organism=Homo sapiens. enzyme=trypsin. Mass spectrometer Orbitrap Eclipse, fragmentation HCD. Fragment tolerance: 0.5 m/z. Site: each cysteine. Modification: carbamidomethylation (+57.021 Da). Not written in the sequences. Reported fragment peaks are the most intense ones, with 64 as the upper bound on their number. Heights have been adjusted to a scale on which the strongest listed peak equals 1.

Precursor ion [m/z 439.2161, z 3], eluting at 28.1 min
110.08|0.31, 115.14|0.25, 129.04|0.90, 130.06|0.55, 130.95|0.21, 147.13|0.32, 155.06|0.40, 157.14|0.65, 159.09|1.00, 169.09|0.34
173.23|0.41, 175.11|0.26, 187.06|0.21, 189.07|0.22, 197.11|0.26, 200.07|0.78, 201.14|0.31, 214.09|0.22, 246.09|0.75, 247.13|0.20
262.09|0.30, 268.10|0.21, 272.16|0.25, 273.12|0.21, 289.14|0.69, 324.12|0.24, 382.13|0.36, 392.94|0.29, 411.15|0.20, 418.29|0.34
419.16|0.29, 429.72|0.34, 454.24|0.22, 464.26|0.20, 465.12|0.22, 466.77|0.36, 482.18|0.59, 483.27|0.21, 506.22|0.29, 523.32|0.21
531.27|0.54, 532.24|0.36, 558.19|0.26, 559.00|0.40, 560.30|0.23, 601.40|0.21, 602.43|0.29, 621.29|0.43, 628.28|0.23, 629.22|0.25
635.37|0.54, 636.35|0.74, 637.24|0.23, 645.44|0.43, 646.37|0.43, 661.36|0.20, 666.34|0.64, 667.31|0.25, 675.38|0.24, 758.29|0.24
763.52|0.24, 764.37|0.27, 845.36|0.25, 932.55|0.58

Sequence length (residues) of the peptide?
Residue count: 13.

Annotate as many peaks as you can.
147.13 y1 +K, 262.09 y2 +D, 621.29 y5 +MDI, 758.29 y6 +H, 845.36 y7 +S, 932.55 y8 +S, 466.77 y8++, 523.32 y9++ +I, 559.00 y10++ +A, 129.04 b2 +AG, 200.07 b3 +A, 558.19 b7, 110.08 imm. H

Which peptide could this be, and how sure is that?
AGAAISSHMDIDK, 0.99

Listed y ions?
y1, y2, y5, y6, y7, y8, y9 and y10.